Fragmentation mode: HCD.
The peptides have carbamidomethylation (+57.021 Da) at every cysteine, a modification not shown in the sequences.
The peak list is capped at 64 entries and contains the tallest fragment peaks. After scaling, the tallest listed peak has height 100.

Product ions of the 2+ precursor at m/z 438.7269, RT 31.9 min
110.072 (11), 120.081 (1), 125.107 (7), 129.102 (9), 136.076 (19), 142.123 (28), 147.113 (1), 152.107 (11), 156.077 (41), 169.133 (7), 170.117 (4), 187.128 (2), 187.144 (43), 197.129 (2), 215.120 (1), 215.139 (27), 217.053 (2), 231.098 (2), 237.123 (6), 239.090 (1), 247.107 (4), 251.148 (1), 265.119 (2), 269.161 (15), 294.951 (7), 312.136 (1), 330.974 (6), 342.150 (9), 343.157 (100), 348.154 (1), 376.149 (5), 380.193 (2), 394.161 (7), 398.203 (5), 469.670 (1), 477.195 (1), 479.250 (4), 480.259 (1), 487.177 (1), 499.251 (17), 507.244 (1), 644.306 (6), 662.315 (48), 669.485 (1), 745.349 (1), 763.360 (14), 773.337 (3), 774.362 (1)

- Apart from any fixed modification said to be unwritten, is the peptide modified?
  No, there is none to report.

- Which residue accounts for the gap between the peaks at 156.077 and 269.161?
  gap=113.084; residue=leucine or isoleucine (L/I); residue mass=113.084

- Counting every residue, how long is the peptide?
  Residues: 7.

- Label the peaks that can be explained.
  156.077: y1 +H | 269.161: y2 +I | 398.203: y3 +E | 499.251: y4 +T | 662.315: y5 +Y | 763.360: y6 +T | 215.139: b2 +LT | 479.250: b4 +YT | 251.148: y2-H2O | 380.193: y3-H2O | 644.306: y5-H2O | 745.349: y6-H2O | 197.129: b2-H2O | 187.144: a2 | 231.098: int(TE) | 237.123: int(TY-CO) | 247.107: int(TY-H2O) | 265.119: int(TY) | 376.149: int(YTE-H2O) | 394.161: int(YTE) | 507.244: int(YTEI) | 110.072: immonium H | 136.076: immonium Y

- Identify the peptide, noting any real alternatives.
  LTYTEIH 99%

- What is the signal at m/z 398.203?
  Ion y3 is the peak at m/z 398.203: the last 3 residues (EIH), charge 1+.

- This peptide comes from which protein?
  Cilia- and flagella-associated protein 36 (CFAP36, Q96G28), residues 48 to 54.

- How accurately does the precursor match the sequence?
  theoretical_mz=438.7267; error=+0.4 ppm.

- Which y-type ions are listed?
  y1, y2, y3, y4, y5 and y6.